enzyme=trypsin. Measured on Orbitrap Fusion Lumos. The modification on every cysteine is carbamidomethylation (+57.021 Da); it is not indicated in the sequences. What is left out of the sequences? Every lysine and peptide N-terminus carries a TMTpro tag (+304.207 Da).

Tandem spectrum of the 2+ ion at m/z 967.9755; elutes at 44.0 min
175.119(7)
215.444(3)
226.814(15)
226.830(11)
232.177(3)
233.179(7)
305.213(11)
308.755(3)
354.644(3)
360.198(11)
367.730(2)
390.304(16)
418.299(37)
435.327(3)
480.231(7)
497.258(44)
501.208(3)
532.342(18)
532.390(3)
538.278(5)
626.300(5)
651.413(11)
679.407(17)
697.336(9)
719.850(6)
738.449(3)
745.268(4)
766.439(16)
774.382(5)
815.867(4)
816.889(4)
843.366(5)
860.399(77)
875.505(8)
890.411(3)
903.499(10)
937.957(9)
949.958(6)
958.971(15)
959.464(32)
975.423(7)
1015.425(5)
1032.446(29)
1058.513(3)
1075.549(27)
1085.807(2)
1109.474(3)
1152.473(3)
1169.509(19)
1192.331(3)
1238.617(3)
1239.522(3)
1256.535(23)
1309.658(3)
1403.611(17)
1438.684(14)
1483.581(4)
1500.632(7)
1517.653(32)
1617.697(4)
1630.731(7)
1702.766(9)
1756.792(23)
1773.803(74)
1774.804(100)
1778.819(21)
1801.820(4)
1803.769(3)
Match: LNFSHGDYAEHGQR, probability 0.99
Modifications: only the fixed ones; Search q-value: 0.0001; Measured neutral mass: 1933.936 Da; Order taken from the database: none
Peak identities: y7 = 860.399, y4 = 497.258, b1 = 418.299, precursor-NH3²⁺ = 959.464, y13 = 1517.653, y9 = 1032.446, b7 = 1075.549, y11 = 1256.535, y10 = 1169.509, b2 = 532.342, b3 = 679.407, y12 = 1403.611, a1 = 390.304, b4 = 766.439, precursor-H2O²⁺ = 958.971, b10 = 1438.684, a3 = 651.413, y3 = 360.198, intact tag = 305.213, b5 = 903.499, y6 = 697.336, a5 = 875.505, y4-NH3 = 480.231, y1 = 175.119, y8 = 975.423, y13-NH3 = 1500.632, b10²⁺ = 719.850, y9-NH3 = 1015.425, y7-NH3 = 843.366, y5 = 626.300, b7²⁺ = 538.278, b12²⁺ = 816.889, a4 = 738.449, y10-NH3 = 1152.473, b8 = 1238.617, b9 = 1309.658, internal YAEH = 501.208, b7-NH3 = 1058.513, y11-NH3 = 1239.522